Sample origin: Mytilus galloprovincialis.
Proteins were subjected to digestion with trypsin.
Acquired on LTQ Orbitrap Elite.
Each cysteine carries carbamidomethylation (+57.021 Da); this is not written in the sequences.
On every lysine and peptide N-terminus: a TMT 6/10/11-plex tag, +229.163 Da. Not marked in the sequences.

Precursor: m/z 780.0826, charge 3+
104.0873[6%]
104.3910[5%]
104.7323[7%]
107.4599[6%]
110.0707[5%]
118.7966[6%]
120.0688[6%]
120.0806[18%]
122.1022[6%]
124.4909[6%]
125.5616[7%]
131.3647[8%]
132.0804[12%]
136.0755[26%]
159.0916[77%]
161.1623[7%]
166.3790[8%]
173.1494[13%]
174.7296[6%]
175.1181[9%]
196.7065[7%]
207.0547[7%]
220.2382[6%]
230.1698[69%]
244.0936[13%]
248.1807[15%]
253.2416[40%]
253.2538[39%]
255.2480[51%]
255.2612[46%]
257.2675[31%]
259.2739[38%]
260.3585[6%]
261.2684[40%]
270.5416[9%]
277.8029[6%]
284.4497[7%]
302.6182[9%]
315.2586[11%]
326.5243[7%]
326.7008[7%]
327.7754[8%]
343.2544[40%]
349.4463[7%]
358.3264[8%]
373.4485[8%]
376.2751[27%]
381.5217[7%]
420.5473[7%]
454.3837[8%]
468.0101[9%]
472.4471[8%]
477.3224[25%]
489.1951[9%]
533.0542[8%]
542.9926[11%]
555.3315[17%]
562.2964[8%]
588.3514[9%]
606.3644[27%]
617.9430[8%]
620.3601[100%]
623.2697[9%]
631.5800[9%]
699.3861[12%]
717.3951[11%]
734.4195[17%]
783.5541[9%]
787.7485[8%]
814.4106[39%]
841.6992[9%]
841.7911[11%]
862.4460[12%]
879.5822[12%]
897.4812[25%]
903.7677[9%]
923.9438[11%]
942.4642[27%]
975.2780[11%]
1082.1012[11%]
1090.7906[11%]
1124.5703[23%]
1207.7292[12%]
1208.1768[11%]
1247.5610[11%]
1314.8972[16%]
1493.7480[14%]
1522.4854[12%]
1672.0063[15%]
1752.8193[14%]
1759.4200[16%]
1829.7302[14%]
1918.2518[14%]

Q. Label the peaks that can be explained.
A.
* 136.0755 = imm. Y
* 159.0916 = imm. W
* 230.1698 = cleaved tag
* 315.2586 = a1
* 343.2544 = b1
* 376.2751 = y1
* 477.3224 = y2
* 555.3315 = b3
* 588.3514 = y3-H2O
* 606.3644 = y3
* 699.3861 = b5
* 717.3951 = y4-NH3
* 734.4195 = y4
* 814.4106 = b6
* 897.4812 = y5
* 942.4642 = b7
* 1124.5703 = b9-H2O

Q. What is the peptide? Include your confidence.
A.
1. IPDSGDQLSWLYQETK - 0.99

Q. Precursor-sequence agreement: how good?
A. With a calculated m/z of 780.0826, the error comes to +0.1 ppm.

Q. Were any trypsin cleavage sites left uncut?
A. Zero missed sites.

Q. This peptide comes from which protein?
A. Hflx-type G domain-containing protein (MGAL_10B069252, A0A8B6EY96), residues 483 to 498.